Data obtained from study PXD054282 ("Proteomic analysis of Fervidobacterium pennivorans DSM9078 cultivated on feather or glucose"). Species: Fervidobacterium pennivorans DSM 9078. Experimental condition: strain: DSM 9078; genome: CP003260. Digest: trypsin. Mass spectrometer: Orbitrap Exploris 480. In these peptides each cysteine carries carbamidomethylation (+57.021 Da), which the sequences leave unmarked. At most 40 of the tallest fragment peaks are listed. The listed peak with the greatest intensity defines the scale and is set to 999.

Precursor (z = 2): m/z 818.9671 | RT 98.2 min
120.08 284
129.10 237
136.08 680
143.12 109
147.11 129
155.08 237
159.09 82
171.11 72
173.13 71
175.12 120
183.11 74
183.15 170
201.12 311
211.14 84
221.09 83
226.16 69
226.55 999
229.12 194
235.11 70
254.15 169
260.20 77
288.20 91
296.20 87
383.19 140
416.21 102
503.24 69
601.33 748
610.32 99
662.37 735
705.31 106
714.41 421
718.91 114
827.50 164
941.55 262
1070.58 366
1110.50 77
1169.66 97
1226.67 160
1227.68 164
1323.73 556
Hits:
#1 ISLPGVENLLPSELR (confident)
Mods: none; Chemical formula: C73H125N19O23; Error: +0.0 ppm; Share of listed intensity explained: 63%; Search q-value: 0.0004; Protein match: von Willebrand factor type A-like protein (Ferpe_0338, H9UAD6); Protein positions: 76-90; Observed mass: 1635.920 Da; Stretches of unproven order: I1-S2, P11-E13
Peak annotations:
internal PG	155.08
a2	173.13
y1	175.12
b2-H2O	183.11
internal LP-CO	183.15
b2	201.12
internal LP	211.14
internal VE	229.12
internal PGV	254.15
y2	288.20
b3-H2O	296.20
internal PGVE	383.19
y5	601.33
internal PGVENL	610.32
y12++	662.37
y6	714.41
y13++	718.91
y7	827.50
y8	941.55
y9	1070.58
y10	1169.66
y11	1226.67
y11 isotope	1227.68
y12	1323.73